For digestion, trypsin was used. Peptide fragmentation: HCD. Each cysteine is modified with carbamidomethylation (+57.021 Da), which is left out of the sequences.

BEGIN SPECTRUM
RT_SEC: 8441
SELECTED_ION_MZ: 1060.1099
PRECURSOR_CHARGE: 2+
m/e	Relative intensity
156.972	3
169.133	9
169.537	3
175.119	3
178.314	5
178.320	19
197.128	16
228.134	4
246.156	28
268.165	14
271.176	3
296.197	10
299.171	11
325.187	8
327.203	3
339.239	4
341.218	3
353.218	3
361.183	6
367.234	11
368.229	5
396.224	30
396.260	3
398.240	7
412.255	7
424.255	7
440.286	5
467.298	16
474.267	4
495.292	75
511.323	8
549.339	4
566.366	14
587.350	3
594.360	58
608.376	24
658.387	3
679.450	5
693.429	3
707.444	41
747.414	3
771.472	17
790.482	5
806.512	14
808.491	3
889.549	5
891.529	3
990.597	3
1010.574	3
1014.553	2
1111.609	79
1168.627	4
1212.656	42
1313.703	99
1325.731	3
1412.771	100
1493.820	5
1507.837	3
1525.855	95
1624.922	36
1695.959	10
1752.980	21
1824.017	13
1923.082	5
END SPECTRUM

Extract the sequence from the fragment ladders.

The neutral mass of the precursor (m/z 1060.1099, 2+) is 2118.205 Da.

y-ion ladder, read starting at the C-terminus, from H2O plus a proton (19.018):
y1 175.119: +156.101 = R
y2 246.156: +71.037 = A
y3 361.183: +115.027 = D
y4 474.267: +113.084 = L/I
y5 587.350: +113.083 = L/I
y6 658.387: +71.037 = A
y7 771.472: +113.085 = L/I
y9 1014.553: +243.081 = a gap that may be D + Q, or E + N, or G + W (this step gives no order)
y10 1111.609: +97.056 = P
y11 1212.656: +101.047 = T
y12 1313.703: +101.047 = T
y13 1412.771: +99.068 = V
y14 1525.855: +113.084 = L/I
y15 1624.922: +99.067 = V
y16 1695.959: +71.037 = A
y17 1752.980: +57.021 = G
y18 1824.017: +71.037 = A
y19 1923.082: +99.065 = V
From the final y ion to the whole peptide (MH+): 196.13 = a gap that may be P + V (this step gives no order)

Take a proton (1.007) as the start and read the b series from the N-terminus:
b2 197.128: +196.121 = a gap that may be P + V (this step gives no order)
b3 296.197: +99.069 = V
b4 367.234: +71.037 = A
b5 424.255: +57.021 = G
b6 495.292: +71.037 = A
b7 594.360: +99.068 = V
b8 707.444: +113.084 = L/I
b9 806.512: +99.068 = V

Reading, N- to C-terminus: {196.121}VAGAVLVTTP{243.081}LALLDAR (unresolved stretches are given as masses). Read L as L or I.

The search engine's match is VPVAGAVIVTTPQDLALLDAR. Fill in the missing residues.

196.121: VP, 196.121 by calculation
243.081: QD, 243.086 by calculation
Whole peptide: calculated 2118.205 Da, measured 2118.205.

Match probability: 0.99
Peaks accounted for: 169.133 a2 | 175.119 y1 | 197.128 b2 | 228.134 int. VAG | 246.156 y2 | 268.165 int. PVA | 296.197 b3 | 299.171 int. VAGA | 325.187 int. PVAG | 339.239 a4 | 341.218 int. GAVI | 361.183 y3 | 367.234 b4 | 396.224 int. PVAGA | 396.260 a5 | 424.255 b5 | 467.298 a6 | 474.267 y4 | 495.292 b6 | 566.366 a7 | 587.350 y5 | 594.360 b7 | 658.387 y6 | 679.450 a8 | 707.444 b8 | 771.472 y7 | 806.512 b9 | 889.549 b10-H2O | 990.597 b11-H2O | 1010.574 y20²⁺ | 1014.553 y9 | 1111.609 y10 | 1212.656 y11 | 1313.703 y12 | 1412.771 y13 | 1507.837 y14-H2O | 1525.855 y14 | 1624.922 y15 | 1695.959 y16 | 1752.980 y17 | 1824.017 y18 | 1923.082 y19